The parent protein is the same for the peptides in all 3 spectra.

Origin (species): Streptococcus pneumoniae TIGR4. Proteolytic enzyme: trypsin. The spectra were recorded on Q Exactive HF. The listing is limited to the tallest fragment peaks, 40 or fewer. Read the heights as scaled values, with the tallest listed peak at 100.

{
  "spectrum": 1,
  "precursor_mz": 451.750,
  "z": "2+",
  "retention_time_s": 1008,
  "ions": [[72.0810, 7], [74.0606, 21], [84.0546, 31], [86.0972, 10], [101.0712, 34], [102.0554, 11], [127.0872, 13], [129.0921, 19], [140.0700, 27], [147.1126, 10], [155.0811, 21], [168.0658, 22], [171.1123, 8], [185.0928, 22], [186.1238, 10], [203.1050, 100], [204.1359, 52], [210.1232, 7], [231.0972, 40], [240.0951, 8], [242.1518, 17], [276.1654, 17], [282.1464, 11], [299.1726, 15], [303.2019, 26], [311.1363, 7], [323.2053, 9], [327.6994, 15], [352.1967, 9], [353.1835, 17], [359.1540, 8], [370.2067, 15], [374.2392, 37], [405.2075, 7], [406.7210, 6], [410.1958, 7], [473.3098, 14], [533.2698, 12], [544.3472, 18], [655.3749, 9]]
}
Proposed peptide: TEQAVAVGK (confidence 99%)
Identified fragments: 72.0810 is Imm-V | 74.0606 is a1 | 101.0712 is Imm-Q | 102.0554 is Imm-E | 147.1126 is y1 | 171.1123 is int AV | 186.1238 is y2-H2O | 203.1050 is a2 | 204.1359 is y2 | 231.0972 is b2 | 242.1518 is int AVA | 299.1726 is int QAV | 303.2019 is y3 | 359.1540 is b3 | 370.2067 is int QAVA | 374.2392 is y4 | 473.3098 is y5 | 544.3472 is y6 | 655.3749 is y7-NH3

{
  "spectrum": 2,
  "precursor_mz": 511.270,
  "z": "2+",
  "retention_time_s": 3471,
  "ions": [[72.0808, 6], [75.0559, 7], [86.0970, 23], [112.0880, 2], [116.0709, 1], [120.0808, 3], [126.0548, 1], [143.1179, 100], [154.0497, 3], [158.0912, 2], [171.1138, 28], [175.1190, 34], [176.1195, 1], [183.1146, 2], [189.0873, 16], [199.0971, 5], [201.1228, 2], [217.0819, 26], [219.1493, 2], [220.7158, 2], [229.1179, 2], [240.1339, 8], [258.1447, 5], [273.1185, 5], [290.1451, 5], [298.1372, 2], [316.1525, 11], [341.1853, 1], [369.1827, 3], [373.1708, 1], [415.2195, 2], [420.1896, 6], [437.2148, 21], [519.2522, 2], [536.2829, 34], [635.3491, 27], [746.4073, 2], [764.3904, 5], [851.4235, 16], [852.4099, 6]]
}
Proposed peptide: GISEVVFDR (confidence 99%)
Identified fragments: 72.0808 is Imm-V | 86.0970 is Imm-L/I | 112.0880 is Imm-R-NH3 | 120.0808 is Imm-F | 143.1179 is a2 | 158.0912 is y1-NH3 | 171.1138 is b2 | 175.1190 is y1 | 183.1146 is int IS-H2O | 189.0873 is int SE-CO | 201.1228 is int IS | 217.0819 is int SE | 229.1179 is int EV | 240.1339 is b3-H2O | 258.1447 is b3 | 273.1185 is y2-NH3 | 290.1451 is y2 | 298.1372 is int SEV-H2O | 316.1525 is int SEV | 369.1827 is b4-H2O | 415.2195 is int SEVV | 420.1896 is y3-NH3 | 437.2148 is y3 | 519.2522 is y4-NH3 | 536.2829 is y4 | 635.3491 is y5 | 764.3904 is y6 | 851.4235 is y7

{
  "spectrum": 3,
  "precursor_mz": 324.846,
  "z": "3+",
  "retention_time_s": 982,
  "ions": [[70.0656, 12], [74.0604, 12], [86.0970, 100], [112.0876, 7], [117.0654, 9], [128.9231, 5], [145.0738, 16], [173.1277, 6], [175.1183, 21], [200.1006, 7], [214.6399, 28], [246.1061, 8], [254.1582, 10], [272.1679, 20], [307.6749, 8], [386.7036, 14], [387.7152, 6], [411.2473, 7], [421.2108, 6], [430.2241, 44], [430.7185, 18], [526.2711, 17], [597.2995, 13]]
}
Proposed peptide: LSGTADRPR (confidence 99%)
Identified fragments: 70.0656 is Imm-P | 74.0604 is Imm-T | 86.0970 is Imm-L/I | 112.0876 is Imm-R-NH3 | 173.1277 is a2 | 175.1183 is y1 | 214.6399 is y3++ | 246.1061 is int SGT | 254.1582 is y2-H2O | 272.1679 is y2 | 307.6749 is y5++ | 386.7036 is y7++ | 411.2473 is y3-NH3 | 421.2108 is y8-H2O++ | 430.2241 is b5 | 526.2711 is y4-NH3 | 597.2995 is y5-NH3

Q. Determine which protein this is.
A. Large ribosomal subunit protein uL18 (rplR, Q97SU6).

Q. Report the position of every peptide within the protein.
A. LSGTADRPR (22-30), TEQAVAVGK (69-77), GISEVVFDR (87-95).

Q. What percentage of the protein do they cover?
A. 23% (27 of 118 residues).